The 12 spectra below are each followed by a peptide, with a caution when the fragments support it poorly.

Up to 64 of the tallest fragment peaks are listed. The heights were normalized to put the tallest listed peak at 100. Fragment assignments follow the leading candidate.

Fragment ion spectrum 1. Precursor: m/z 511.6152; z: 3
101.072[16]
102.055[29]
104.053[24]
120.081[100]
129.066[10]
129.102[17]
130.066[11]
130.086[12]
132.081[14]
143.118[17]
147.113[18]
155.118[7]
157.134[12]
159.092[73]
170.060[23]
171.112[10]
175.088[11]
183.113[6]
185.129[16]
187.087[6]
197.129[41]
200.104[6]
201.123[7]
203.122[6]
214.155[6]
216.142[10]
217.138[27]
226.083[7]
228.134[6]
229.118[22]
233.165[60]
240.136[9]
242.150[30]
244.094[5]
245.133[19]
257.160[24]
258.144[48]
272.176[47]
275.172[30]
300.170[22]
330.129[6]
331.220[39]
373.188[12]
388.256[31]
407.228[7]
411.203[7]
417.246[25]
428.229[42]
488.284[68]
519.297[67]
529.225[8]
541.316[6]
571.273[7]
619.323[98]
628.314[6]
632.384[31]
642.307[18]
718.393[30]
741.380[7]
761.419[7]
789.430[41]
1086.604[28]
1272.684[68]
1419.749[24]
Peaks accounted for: y1+ +K = 147.113, y2+ +Q = 275.172, y3+ +I = 388.256, y4+ +M = 519.297, y5+ +I = 632.384, y6+ +E = 761.419, b2+ +WI = 300.170, b3+ +Q = 428.229, b4+ +L = 541.316, y1-H2O+ = 129.102, y1-NH3+ = 130.086, y2-H2O+ = 257.160, y2-NH3+ = 258.144, b3-NH3+ = 411.203, a2+ = 272.176, internal MIQ = 373.188, immonium Q = 101.072, immonium E = 102.055, immonium M = 104.053, immonium W = 159.092
Possible sequences: {"WIQLNNEIMIQK isolated at M+3": "99%"}
Calculated monoisotopic mass: 1528.8072 Da
Bond coverage: 9 of 11
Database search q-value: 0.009
Species: Bacillus subtilis
Neutral mass: 1531.824 Da (M+3 peak)

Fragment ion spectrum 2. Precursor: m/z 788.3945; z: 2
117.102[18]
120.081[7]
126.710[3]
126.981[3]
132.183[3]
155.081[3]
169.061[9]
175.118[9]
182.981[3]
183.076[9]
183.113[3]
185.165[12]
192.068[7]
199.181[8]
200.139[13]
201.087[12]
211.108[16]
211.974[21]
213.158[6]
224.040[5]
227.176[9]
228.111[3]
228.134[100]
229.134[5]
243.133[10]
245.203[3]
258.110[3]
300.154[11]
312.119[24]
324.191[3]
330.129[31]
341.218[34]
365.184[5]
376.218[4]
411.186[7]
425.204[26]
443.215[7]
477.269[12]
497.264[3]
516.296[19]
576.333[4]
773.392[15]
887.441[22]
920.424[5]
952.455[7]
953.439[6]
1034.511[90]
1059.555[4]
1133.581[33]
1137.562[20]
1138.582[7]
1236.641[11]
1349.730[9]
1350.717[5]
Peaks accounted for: y1+ +R = 175.118, y4+ +PIM = 516.296, y6+ +NE(me) = 773.392, y7+ +N = 887.441, y8+ +F = 1034.511, y9+ +V = 1133.581, b2+ +E(me)G = 201.087, b3+ +E = 330.129, b4+ +L = 443.215, b2-H2O+ = 183.076, b3-H2O+ = 312.119, b4-H2O+ = 425.204, internal LV-CO = 185.165, internal LV = 213.158, internal EL = 243.133, internal NE(me) = 258.110, internal GEL = 300.154, immonium F = 120.081
Possible sequences: {"E(me)GELVFNNE(me)PIMR": "80%", "EGE(me)LVFNNE(me)PIMR": "5%"}
Species: Bacillus subtilis
Neutral mass: 1574.774 Da

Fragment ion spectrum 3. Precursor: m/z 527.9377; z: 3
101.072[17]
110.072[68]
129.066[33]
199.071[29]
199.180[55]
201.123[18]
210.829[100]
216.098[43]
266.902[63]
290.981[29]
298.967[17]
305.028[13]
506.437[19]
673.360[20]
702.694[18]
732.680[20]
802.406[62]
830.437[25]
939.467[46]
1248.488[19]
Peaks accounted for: none made
Possible sequences: not identified
Neutral mass: 1580.791 Da

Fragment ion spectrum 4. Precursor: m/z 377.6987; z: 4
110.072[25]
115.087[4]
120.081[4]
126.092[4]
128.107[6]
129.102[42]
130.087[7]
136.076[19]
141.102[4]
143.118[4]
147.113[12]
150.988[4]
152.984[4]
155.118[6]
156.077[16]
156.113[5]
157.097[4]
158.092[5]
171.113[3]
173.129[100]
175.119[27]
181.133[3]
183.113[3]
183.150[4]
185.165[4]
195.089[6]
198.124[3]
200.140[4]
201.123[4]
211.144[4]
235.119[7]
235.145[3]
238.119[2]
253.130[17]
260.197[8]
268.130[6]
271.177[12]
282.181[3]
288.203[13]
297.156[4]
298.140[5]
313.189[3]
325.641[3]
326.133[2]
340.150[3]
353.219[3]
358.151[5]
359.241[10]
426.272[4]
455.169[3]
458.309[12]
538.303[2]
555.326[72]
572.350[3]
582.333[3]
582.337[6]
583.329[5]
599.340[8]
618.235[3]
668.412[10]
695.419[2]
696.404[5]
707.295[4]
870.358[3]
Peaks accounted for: y1+ +H = 156.077, y2+ +P = 253.130, y5++ +HME = 325.641, y6+ +G = 707.295, y7+ +Y = 870.358, b3+ +KSP = 313.189, b3++ = 157.097, b4+ +I = 426.272, y2-H2O+ = 235.119, b2-H2O+ = 198.124, immonium H = 110.072, immonium Y = 136.076
Possible sequences: {"KSPILVYGHMEPH": "90%"}
Calculated monoisotopic mass: 1506.7653 Da
Bond coverage: 7 of 12
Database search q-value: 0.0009
Species: Bacillus subtilis
Neutral mass: 1506.766 Da

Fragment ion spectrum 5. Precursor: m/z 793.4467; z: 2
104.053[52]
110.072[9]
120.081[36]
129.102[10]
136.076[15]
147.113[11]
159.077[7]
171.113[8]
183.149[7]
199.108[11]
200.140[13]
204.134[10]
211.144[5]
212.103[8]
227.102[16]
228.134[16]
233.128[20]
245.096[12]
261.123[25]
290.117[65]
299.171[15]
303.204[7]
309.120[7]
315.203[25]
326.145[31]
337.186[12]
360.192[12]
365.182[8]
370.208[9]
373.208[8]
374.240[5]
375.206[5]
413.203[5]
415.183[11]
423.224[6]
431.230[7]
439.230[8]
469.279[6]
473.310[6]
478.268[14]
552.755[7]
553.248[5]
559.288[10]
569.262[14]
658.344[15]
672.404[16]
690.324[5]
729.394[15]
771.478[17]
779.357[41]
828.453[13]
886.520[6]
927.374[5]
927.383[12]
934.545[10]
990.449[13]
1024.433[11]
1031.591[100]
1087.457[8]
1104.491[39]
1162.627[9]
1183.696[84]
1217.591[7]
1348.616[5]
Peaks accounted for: y1+ +K = 147.113, y8+ = 886.520, y11+ +PTV = 1183.696, b2+ +TG = 159.077, b3+ +M = 290.117, y1-H2O+ = 129.102, y2-H2O+ = 200.140, internal PTVD = 413.203, immonium M = 104.053
Possible sequences: {"TGMLPTVDIIE(me)LAAK": "20%", "TGMLPTVD(me)IIELAAK": "10%"}
Neutral mass: 1584.879 Da

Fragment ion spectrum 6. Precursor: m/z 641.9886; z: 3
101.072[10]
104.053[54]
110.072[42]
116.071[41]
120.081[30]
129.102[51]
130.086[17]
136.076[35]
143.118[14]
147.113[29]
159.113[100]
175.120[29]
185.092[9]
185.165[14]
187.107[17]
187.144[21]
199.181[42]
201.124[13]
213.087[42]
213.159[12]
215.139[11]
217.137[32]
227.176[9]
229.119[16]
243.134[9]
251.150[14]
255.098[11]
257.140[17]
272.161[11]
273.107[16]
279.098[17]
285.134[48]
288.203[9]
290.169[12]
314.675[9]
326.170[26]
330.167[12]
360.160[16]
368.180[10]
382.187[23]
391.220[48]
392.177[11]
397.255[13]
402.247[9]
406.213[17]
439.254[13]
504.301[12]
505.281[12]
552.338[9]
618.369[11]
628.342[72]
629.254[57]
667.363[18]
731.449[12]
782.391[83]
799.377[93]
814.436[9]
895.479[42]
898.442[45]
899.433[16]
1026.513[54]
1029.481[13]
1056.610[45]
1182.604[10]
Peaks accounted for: y1+ +K = 147.113, y2+ +E(me) = 290.169, y3+ +T = 391.220, y4+ +L = 504.301, y5+ +Y = 667.363, y6+ +D = 782.391, y7+ +L = 895.479, y8+ +M = 1026.513, y10+ +GV = 1182.604, b2+ +HF = 285.134, b7+ = 799.377, b8+ +V = 898.442, b9+ +M = 1029.481, y1-H2O+ = 129.102, y1-NH3+ = 130.086, y2-H2O+ = 272.161, y3-H2O++ = 187.107, a2+ = 257.140, internal LT-CO = 187.144, internal DL-CO = 201.124, internal LT = 215.139, internal DL = 229.119, internal DY = 279.098, internal MLD = 360.160, immonium Q = 101.072, immonium M = 104.053, immonium H = 110.072, immonium F = 120.081, immonium Y = 136.076
Possible sequences: {"HFTQDLGVMLDYLTE(me)K": "90%"}
Calculated monoisotopic mass: 1922.9448 Da
Bond coverage: 11 of 15
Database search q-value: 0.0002
Species: Bacillus subtilis
Neutral mass: 1922.944 Da

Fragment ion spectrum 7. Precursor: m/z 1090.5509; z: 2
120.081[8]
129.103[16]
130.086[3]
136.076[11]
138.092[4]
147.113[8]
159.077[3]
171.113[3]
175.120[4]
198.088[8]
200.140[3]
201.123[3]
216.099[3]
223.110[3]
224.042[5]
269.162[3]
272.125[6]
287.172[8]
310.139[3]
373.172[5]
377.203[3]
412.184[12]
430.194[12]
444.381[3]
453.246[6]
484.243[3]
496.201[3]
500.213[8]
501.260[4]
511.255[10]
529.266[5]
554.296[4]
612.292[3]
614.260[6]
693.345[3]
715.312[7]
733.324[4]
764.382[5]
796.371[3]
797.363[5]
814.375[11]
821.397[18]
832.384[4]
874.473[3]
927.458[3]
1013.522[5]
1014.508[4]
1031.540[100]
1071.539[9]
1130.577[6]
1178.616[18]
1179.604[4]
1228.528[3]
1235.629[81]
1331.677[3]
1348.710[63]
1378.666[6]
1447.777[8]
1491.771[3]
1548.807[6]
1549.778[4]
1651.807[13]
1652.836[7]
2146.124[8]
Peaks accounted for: y1+ +K = 147.113, y3+ +ET = 377.203, y6+ +NTT = 693.345, y7+ +A = 764.382, y8+ +G = 821.397, y10+ +PL = 1031.540, y11+ +F = 1178.616, y12+ +G = 1235.629, y13+ +I = 1348.710, y14+ +V = 1447.777, y15+ +T = 1548.807, y16+ +C = 1651.807, b2+ +GT = 159.077, b3+ +G = 216.099, b5+ +VD = 430.194, b6+ +V = 529.266, b8+ +CT = 733.324, b9+ +V = 832.384, y1-H2O+ = 129.103, y1-NH3+ = 130.086, y10-H2O+ = 1013.522, y10-NH3+ = 1014.508, y13-NH3+ = 1331.677, b3-H2O+ = 198.088, b5-H2O+ = 412.184, b6-H2O+ = 511.255, b7-H2O+ = 614.260, b8-H2O+ = 715.312, b9-H2O+ = 814.375, b10-H2O+ = 927.458, internal IG = 171.113, internal TV = 201.123, internal GVD = 272.125, internal TGVD = 373.172, internal PLGAN = 453.246, internal PLGANT = 554.296, immonium F = 120.081
Possible sequences: {"GTGVDVCTVIGFPLGANTTETK": "90%"}
Species: Bacillus subtilis
Neutral mass: 2179.087 Da

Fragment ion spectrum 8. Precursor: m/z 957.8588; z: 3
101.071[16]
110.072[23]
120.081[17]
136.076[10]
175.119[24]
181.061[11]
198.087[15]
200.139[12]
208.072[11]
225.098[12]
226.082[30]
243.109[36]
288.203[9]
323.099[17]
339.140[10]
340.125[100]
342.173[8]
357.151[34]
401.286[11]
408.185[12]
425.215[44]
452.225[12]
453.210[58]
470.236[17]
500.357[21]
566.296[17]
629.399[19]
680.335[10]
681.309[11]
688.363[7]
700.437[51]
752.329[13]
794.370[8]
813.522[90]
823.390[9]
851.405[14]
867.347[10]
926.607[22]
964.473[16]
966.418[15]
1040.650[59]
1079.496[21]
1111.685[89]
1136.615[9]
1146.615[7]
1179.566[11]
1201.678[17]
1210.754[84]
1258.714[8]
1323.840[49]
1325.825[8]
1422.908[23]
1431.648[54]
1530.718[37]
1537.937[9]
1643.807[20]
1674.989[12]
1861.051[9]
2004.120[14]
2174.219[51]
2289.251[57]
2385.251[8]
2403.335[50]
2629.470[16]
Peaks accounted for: y1+ +R = 175.119, y2+ +L = 288.203, y3+ +I = 401.286, y4+ +V = 500.357, y5+ +E = 629.399, y6+ +A = 700.437, y7+ +L = 813.522, y8+ +I = 926.607, y9+ +N = 1040.650, y10+ +A = 1111.685, y11+ +V = 1210.754, y12+ +I = 1323.840, y13+ +V = 1422.908, y14+ +D = 1537.937, y15+ +H = 1674.989, y17+ +GE = 1861.051, y18+ +E(me) = 2004.120, y20+ +GI = 2174.219, y21+ +D = 2289.251, y22++ +L = 1201.678, y24+ +NL = 2629.470, b2+ +QN = 243.109, b3+ +N = 357.151, b4+ +L = 470.236, y21-NH3++ = 1136.615, b2-H2O+ = 225.098, b2-NH3+ = 226.082, b3-H2O+ = 339.140, b3-NH3+ = 340.125, b4-H2O+ = 452.225, b4-NH3+ = 453.210, b5-NH3+ = 566.296, b6-H2O+ = 680.335, b11-H2O+ = 1179.566, b13-H2O+ = 1431.648, b14-H2O+ = 1530.718, b15-H2O+ = 1643.807, b18-H2O++ = 964.473, a1+ = 101.071, immonium H = 110.072
Possible sequences: {"QNNLLDGIE(me)GEHDVIVANILAEVILR": "60%", "QNNLLDGIEGE(me)HDVIVANILAEVILR": "25%"}
Species: Bacillus subtilis
Neutral mass: 2870.555 Da

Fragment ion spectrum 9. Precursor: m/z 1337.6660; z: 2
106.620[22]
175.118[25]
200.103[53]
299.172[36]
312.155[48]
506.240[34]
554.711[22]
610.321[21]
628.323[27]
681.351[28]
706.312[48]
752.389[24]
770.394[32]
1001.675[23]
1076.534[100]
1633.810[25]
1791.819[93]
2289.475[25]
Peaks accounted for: none made
Possible sequences: unidentified
Neutral mass: 2673.317 Da

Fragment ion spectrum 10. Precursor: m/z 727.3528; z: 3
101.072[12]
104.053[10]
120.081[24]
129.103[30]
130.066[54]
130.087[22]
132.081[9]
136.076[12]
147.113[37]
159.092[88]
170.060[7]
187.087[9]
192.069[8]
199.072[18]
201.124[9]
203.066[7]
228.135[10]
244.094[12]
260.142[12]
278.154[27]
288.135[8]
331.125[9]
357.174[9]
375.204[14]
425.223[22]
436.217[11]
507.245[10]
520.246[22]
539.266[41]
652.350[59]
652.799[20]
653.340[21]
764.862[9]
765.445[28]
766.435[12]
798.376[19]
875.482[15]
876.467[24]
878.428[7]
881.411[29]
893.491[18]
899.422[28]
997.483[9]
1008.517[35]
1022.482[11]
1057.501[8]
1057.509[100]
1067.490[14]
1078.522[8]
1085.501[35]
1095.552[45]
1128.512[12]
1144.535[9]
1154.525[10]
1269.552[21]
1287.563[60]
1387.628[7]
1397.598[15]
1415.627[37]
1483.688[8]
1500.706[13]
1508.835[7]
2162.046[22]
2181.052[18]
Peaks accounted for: y1+ +K = 147.113, y2+ +M = 278.154, y3+ +F = 425.223, y4+ +N = 539.266, y5+ +L = 652.350, y7+ +QI = 893.491, y8+ +D = 1008.517, y9+ +S = 1095.552, b2+ +TN(-nh3) = 199.072, b7+ = 798.376, b8+ +T = 899.422, b9+ +W = 1085.501, b11+ +SD = 1287.563, b12+ +Q = 1415.627, b13++ +I = 764.862, b15++ +LN = 878.428, y1-H2O+ = 129.103, y1-NH3+ = 130.087, y2-H2O+ = 260.142, y7-NH3+ = 876.467, y9-NH3+ = 1078.522, b8-H2O+ = 881.411, b9-H2O+ = 1067.490, b10-H2O+ = 1154.525, b11-H2O+ = 1269.552, a9+ = 1057.509, a12+ = 1387.628, internal SD = 203.066, internal LN = 228.135, internal DQ = 244.094, internal TW = 288.135, internal SDQ = 331.125, internal LNF = 375.204, immonium Q = 101.072, immonium M = 104.053, immonium F = 120.081, immonium W = 159.092
Possible sequences: {"TN(-nh3)GKREETWSDQILNFMK": "65%"}
Neutral mass: 2179.037 Da

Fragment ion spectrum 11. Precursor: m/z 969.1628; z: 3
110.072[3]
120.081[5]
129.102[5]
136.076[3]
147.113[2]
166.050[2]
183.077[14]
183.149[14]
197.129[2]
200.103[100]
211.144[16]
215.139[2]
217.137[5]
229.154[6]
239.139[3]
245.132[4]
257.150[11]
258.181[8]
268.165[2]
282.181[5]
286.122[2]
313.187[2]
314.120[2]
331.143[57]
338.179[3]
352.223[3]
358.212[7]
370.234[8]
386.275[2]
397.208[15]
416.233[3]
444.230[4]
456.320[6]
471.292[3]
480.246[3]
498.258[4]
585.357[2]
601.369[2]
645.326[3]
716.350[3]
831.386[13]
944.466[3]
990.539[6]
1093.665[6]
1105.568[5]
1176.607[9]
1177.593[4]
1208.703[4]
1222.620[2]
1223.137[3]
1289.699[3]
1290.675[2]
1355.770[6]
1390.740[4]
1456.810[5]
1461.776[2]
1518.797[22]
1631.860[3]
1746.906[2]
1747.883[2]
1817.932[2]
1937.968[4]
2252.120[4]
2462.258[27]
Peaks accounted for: y1+ +K = 147.113, y3+ +K(me)P = 386.275, y5+ +TN = 601.369, y8+ +NFQ = 990.539, y9+ +D = 1105.568, y10+ +A = 1176.607, y11+ +I = 1289.699, y12+ +T = 1390.740, y13+ +A = 1461.776, y14+ +G = 1518.797, y15+ +I = 1631.860, y16+ +D = 1746.906, y17+ +A = 1817.932, y21+ = 2252.120, y23+ +PL = 2462.258, b2+ +AQ = 200.103, b3+ +M = 331.143, b4+ +L = 444.230, y1-H2O+ = 129.102, y23-H2O++ = 1222.620, y23-NH3++ = 1223.137, b2-NH3+ = 183.077, b3-NH3+ = 314.120, a4+ = 416.233, internal LP-CO = 183.149, internal TI-H2O = 197.129, internal LP = 211.144, internal TI = 215.139, internal ML-CO = 217.137, internal ML = 245.132, internal PLA = 282.181, internal TNK(me) = 358.212, internal PLAD = 397.208, internal PLADT = 498.258, internal PLADTF = 645.326, immonium F = 120.081
Possible sequences: {"AQMLPLADTFADIGATIADNFQTNK(me)PK": "35%"}
Neutral mass: 2904.467 Da

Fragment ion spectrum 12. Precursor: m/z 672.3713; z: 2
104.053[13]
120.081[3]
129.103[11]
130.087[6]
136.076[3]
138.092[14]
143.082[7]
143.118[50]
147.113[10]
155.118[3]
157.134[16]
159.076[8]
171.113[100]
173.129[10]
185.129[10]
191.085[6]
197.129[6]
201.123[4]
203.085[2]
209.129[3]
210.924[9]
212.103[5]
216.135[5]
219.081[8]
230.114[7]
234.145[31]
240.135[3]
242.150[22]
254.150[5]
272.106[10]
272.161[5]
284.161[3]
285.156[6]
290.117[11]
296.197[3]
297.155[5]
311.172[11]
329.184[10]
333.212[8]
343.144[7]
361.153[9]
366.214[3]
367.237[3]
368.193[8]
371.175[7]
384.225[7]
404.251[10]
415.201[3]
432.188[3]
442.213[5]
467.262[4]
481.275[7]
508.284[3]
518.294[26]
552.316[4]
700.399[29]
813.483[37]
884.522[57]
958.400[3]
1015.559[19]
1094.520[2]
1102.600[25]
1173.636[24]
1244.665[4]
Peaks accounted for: none made
Possible sequences: unknown
Neutral mass: 1342.728 Da

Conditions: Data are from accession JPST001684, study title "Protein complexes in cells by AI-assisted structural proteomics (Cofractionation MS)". Sample species: Bacillus subtilis subsp. subtilis str. 168. Enzyme: trypsin. Instrument of acquisition: Q Exactive.